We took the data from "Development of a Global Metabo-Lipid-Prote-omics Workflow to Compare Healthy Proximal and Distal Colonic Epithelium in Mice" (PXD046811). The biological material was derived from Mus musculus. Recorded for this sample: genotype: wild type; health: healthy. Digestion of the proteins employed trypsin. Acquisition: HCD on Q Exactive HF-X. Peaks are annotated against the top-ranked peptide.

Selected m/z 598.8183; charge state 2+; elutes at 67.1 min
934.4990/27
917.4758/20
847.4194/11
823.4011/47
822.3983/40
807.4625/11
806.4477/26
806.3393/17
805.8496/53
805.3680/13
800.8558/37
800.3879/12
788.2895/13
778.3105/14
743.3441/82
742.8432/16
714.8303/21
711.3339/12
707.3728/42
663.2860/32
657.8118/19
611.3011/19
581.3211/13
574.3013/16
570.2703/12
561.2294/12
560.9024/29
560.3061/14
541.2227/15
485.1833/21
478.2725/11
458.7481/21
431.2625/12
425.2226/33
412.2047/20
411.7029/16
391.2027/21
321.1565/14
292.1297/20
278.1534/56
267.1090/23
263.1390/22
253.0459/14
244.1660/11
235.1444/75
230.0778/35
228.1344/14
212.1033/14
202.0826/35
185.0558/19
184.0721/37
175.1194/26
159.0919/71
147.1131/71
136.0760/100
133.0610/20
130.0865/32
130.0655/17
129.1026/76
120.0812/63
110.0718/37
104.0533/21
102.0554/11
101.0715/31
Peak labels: y1 +K = 147.1131; y4 +NVA = 431.2625; y5 +E = 560.3061; y6 +F = 707.3728; y7 +V = 806.4477; y8 +Q = 934.4990; b2 +VY = 263.1390; b3 +Q = 391.2027; y1-H2O = 129.1026; y1-NH3 = 130.0865; y8-NH3 = 917.4758; y8-H2O++ = 458.7481; a2 = 235.1444; immonium Q = 101.0715; immonium E = 102.0554; immonium F = 120.0812; immonium Y = 136.0760
Proposed peptides:
1) VYQVFENVAK (prob. 99%)
Mods: none; Elemental formula: C56H85N13O16; Monoisotopic mass: 1195.6237 Da; Backbone bonds with an ion: 6 of 9; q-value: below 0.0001; Protein match: 2-methoxy-6-polyprenyl-1,4-benzoquinol methylase, mitochondrial (Coq5, Q9CXI0); Protein positions: 68-77; Organism: Mus musculus; Order not fixed by the main ion series: V1-Y2, N7-A9